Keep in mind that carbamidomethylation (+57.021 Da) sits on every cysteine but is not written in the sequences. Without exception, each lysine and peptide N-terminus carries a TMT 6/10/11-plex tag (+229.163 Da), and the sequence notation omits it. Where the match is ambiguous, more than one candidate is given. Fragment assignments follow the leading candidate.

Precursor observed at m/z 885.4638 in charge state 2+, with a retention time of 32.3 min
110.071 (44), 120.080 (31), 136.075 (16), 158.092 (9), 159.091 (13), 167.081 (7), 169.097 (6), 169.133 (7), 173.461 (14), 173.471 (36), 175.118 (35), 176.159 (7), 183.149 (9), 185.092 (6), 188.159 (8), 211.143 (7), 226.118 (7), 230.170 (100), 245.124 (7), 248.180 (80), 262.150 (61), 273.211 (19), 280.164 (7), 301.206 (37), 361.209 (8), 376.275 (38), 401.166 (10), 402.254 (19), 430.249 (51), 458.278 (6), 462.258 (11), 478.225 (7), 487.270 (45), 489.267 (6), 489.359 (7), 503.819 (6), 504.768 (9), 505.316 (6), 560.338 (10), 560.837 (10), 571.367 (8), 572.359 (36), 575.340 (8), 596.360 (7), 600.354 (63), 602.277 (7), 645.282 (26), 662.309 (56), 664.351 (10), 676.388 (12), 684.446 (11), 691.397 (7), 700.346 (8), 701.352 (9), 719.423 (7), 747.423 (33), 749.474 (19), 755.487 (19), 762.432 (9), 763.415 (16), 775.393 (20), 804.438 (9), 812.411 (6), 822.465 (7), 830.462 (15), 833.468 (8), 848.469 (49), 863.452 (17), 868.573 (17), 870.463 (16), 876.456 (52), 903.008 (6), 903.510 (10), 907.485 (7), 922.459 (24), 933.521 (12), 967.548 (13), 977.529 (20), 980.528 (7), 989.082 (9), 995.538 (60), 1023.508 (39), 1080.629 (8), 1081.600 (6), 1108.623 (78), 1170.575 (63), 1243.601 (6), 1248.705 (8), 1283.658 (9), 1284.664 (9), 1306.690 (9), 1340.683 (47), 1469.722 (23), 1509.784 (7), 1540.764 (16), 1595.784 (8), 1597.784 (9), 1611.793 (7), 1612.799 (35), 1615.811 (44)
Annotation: immonium F = 120.080, y1-NH3 = 158.092, PS-H2O internal = 167.081, y1 = 175.118, LP-CO internal = 183.149, PS internal = 185.092, LP internal = 211.143, whole tag = 230.170, y2-NH3 = 245.124, y2 = 262.150, a1 = 273.211, b1 = 301.206, PSSQ[+0.9840] internal = 401.166, a2 = 402.254, b2 = 430.249, y4 = 478.225, b3 = 487.270, a4 = 572.359, b4 = 600.354, y6-NH3 = 645.282, y6 = 662.309, a5 = 719.423, b5 = 747.423, y7 = 775.393, b6-H2O = 830.462, b6 = 848.469, prec-H2O++ = 876.456, y8 = 922.459, a7 = 967.548, b7-H2O = 977.529, b7 = 995.538, y9 = 1023.508, a8 = 1080.629, b8 = 1108.623, y10 = 1170.575, y11 = 1283.658, y11 iso1 = 1284.664, y12 = 1340.683, y13 = 1469.722
Best candidate: AEGIFTFLPSSQ[+0.9840]SR (almost certain, 98%)
Modifications: deamidation on Q12
Calculated mass: 1768.9199 Da
Error: -3.8 ppm
Cleavages seen: 11 of 13
Protein match: Mitochondrial outer membrane protein porin (CTHT_0063120, G0SEB1)
Neutral mass: 1768.913 Da

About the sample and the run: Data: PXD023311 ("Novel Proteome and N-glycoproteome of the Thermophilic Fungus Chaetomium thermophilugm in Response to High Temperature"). Taxon: Thermochaetoides thermophila. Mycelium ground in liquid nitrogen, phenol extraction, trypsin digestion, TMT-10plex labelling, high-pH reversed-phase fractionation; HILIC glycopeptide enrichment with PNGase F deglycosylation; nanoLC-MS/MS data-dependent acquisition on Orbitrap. Sample conditions: strain: CGMCC 3.17990; material: mycelium; medium: CCM medium; time: 3 days growth; temperature: 30, 50 and 55 °C mixed in one TMT set; fraction: 12. The proteins underwent trypsin digestion. The instrument in this experiment was Q Exactive Plus; ions were fragmented by HCD.